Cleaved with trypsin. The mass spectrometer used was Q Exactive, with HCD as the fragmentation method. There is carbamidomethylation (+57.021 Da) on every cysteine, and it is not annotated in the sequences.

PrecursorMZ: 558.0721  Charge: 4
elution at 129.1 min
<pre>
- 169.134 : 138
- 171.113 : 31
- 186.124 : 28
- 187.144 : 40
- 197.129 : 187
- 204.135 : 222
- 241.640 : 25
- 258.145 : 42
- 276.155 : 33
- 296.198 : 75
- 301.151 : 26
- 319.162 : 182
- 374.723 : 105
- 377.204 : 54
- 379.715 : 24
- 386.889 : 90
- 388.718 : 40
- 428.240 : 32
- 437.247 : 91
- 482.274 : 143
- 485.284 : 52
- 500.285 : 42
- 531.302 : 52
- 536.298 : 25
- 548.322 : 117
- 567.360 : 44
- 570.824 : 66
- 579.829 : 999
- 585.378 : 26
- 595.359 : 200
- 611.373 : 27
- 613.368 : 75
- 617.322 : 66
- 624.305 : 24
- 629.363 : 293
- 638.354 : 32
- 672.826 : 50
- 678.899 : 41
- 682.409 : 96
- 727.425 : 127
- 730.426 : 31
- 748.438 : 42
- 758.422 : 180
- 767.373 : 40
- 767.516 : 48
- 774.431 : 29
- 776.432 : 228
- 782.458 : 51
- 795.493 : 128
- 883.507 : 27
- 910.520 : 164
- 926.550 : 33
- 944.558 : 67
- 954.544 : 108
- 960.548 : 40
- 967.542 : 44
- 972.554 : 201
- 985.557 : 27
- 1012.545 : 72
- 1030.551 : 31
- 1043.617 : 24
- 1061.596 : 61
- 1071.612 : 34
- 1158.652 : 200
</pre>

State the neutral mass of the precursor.
It is 2228.259 Da, since (m/z − 1.00728) × 4 gives that value.

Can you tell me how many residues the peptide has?
19 residues.

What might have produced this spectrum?
ETLRLYPVVPTNSRIITEK [very strong]

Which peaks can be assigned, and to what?
| m/z | ion |
|---|---|
| 169.134 | internal PV-CO |
| 197.129 | internal PV |
| 241.640 | b4-H2O^2 |
| 258.145 | y2-H2O |
| 276.155 | y2 |
| 296.198 | internal PVV |
| 377.204 | y3 |
| 379.715 | b6-H2O^2 |
| 386.889 | y10^3 |
| 388.718 | b6^2 |
| 428.240 | b7-H2O^2 |
| 437.247 | b7^2 |
| 482.274 | b4-H2O |
| 485.284 | y13^3 |
| 500.285 | b4 |
| 531.302 | y9^2 |
| 570.824 | y10-H2O^2 |
| 579.829 | y10^2 |
| 595.359 | b5-H2O |
| 613.368 | b5 |
| 629.363 | y11^2 |
| 678.899 | y12^2 |
| 727.425 | y13^2 |
| 748.438 | a6 |
| 758.422 | b6-H2O |
| 776.432 | b6 |
| 944.558 | a8 |
| 954.544 | b8-H2O |
| 960.548 | y8 |
| 972.554 | b8 |
| 1061.596 | y9 |
| 1071.612 | b9 |
| 1158.652 | y10 |

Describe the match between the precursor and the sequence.
The error is +2.9 ppm, given a calculated m/z of 558.0705.

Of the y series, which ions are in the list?
y2, y3, y8, y9, y10, y11, y12 and y13.

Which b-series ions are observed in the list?
b4, b5, b6, b7, b8 and b9.

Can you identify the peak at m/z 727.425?
That's y13^2 at m/z 727.425, in other words the last 13 residues (PVVPTNSRIITEK), charge 2+.